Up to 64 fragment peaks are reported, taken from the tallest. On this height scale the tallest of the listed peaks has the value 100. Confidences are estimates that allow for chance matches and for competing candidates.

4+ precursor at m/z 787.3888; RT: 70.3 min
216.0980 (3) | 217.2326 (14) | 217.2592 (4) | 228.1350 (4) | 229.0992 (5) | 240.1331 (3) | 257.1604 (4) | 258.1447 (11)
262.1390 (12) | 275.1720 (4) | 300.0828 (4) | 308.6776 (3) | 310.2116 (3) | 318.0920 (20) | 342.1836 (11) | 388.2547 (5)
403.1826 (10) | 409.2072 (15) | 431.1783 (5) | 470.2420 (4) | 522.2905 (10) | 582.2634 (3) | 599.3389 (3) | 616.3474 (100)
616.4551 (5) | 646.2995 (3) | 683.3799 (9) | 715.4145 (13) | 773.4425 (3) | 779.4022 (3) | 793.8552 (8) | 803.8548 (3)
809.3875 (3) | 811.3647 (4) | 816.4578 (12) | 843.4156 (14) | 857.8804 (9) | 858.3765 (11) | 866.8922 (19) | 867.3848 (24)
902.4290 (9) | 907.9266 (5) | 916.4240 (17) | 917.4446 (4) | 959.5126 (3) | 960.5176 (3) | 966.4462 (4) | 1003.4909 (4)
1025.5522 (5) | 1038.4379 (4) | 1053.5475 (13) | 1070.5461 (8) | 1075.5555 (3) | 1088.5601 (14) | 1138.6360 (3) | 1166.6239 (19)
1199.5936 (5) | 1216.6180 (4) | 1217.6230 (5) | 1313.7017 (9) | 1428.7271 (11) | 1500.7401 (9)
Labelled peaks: 275.1720: y2 | 388.2547: y3 | 616.3474: y5 | 308.6776: y5^2+ | 715.4145: y6 | 816.4578: y7 | 1088.5601: y10 | 1216.6180: y11 | 318.0920: b3 | 431.1783: b4 | 646.2995: b6 | 1038.4379: b9 | 866.8922: b16^2+ | 916.4240: b17^2+ | 1500.7401: b28^2+ | 257.1604: y2-18 | 258.1447: y2-17 | 1199.5936: y11-17 | 300.0828: b3-18 | 793.8552: b15-18^2+ | 857.8804: b16-18^2+ | 858.3765: b16-17^2+ | 403.1826: a4 | 216.0980: NT internal | 228.1350: QV internal | 229.0992: PM internal | 342.1836: PML internal | 470.2420: PMLQ internal | 1217.6230: y11 isotope
Proposed peptide: DSDIKSYNDIAGHSTQVVQGNTTVPMLQK (near certain, 99%)
Theoretical neutral mass: 3145.5350 Da; Share of listed intensity explained: 58%; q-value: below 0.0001; Observed mass: 3145.526 Da; Residues whose order the peaks leave open: D1-D3, K5-S6, Y7-D9, I10-Q16, G20-T22, P25-M26

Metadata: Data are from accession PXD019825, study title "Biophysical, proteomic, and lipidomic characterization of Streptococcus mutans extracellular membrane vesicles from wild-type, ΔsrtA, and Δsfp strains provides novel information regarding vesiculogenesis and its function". Organism of origin: Streptococcus mutans serotype C. Conditions of this sample: material: cytoplasmic membrane; medium: Terleckyj defined medium; genotype: srtA deletion. Protease for the digest: trypsin. Recorded on Q Exactive HF.